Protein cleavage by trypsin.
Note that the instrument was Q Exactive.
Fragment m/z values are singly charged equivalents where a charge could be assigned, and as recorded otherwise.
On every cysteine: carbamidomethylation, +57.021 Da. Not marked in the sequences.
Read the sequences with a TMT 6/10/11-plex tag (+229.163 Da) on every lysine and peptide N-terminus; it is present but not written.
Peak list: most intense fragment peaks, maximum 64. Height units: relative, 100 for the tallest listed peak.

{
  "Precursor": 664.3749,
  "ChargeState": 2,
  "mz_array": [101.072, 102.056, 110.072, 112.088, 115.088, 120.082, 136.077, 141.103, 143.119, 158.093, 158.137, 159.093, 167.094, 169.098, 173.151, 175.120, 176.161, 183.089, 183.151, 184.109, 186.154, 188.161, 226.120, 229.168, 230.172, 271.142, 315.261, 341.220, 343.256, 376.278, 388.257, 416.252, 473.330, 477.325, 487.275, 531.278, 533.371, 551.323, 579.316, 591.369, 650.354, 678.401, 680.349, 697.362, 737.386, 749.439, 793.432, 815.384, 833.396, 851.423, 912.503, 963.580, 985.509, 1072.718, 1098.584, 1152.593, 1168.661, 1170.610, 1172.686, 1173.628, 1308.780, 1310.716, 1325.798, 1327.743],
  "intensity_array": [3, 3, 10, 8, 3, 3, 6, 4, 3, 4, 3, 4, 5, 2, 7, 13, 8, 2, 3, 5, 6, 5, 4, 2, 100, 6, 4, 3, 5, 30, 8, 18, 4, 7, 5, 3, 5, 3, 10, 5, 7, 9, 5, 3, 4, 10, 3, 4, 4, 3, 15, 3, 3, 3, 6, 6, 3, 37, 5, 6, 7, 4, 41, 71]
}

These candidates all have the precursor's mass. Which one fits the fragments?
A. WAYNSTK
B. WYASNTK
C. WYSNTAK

WYASNTK (B). Match counts for b and y ions: 7 for A, 11 for B and 5 for C.

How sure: very strong, 99%
Fragment matches:
| m/z | ion |
|---|---|
| 136.077 | imm Y |
| 159.093 | imm W |
| 230.172 | cleaved tag |
| 376.278 | y1 |
| 388.257 | a1 |
| 416.252 | b1 |
| 477.325 | y2 |
| 551.323 | a2 |
| 579.316 | b2 |
| 591.369 | y3 |
| 650.354 | b3 |
| 678.401 | y4 |
| 737.386 | b4 |
| 749.439 | y5 |
| 851.423 | b5 |
| 912.503 | y6 |
| 1327.743 | p |